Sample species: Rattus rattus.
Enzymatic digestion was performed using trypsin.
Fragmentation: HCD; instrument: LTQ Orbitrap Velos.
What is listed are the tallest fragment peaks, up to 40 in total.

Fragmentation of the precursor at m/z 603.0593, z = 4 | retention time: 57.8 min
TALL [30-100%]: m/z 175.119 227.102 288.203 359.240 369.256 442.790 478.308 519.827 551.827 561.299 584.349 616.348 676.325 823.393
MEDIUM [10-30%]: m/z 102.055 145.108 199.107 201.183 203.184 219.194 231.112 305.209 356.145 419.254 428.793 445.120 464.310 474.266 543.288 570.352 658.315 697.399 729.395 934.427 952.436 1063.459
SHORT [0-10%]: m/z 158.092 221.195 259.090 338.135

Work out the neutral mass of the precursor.
Multiplying (m/z − 1.00728) by 4 gives a neutral mass of 2408.208 Da.

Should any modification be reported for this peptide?
Yes. The peptide carries the following: an iTRAQ 8-plex tag on the N-terminus, an iTRAQ 8-plex tag on K1 and oxidation on M4.

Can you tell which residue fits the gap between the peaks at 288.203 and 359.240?
They sit 71.037 apart, and that matches alanine (A) (residue mass 71.037).

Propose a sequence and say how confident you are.
[iTRAQ8plex]-K[iTRAQ8plex]FAM[Oxidation]EPEEFDSDALR
ID confidence: 0.99

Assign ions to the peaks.
102.06 is imm E, 158.09 is y1-NH3, 175.12 is y1, 199.11 is internal EP-CO, 227.10 is internal EP, 259.09 is internal EE, 288.20 is y2, 305.21 is whole tag, 338.14 is internal EPE-H2O, 356.15 is internal EPE, 359.24 is y3, 369.26 is b1++, 442.79 is b2++, 474.27 is y4, 478.31 is b3++, 543.29 is y5-H2O, 551.83 is b4++, 561.30 is y5, 616.35 is b5++, 658.32 is y6-H2O, 676.33 is y6, 729.40 is b7++, 823.39 is y7, 934.43 is y8-H2O, 952.44 is y8, 1063.46 is y9-H2O

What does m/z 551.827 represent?
The signal at m/z 551.827 corresponds to b4++, namely the first 4 residues (KFAM), charge 2+.